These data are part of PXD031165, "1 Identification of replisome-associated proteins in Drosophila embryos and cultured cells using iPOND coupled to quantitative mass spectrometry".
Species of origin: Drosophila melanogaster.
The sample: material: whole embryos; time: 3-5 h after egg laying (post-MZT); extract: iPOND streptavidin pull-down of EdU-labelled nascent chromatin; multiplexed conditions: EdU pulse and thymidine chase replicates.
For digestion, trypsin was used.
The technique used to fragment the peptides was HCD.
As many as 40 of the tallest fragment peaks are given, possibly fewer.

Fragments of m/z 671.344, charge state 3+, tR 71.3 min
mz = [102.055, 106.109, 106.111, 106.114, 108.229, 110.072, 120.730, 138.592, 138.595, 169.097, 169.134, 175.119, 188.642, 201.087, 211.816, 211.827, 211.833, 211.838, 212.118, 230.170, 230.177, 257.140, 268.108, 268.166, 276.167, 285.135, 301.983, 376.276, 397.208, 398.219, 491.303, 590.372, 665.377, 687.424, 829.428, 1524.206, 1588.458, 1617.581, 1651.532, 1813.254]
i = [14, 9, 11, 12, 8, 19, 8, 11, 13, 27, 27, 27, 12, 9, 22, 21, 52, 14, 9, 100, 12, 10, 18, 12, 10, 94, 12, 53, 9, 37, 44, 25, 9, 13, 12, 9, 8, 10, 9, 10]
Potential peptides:
  FHIPAVESAEEDPVDK[TMT6plex] (0.90)
Mods: a TMT 6/10/11-plex tag on K16; Theoretical neutral mass: 2011.0101 Da; Matched intensity: 54%; Protein's organism: Drosophila melanogaster; Observed mass: 2011.010 Da; Residues whose order the peaks leave open: F1-H2, P4-V6, E7-D12
Fragment matches:
230.170,tag ion
285.135,b2
376.276,y1
491.303,y2
398.219,b3
590.372,y3
110.072,imm H
102.055,imm E
687.424,y4
268.166,int PAV
188.642,y1^2+
257.140,a2
397.208,int PAVE
665.377,b6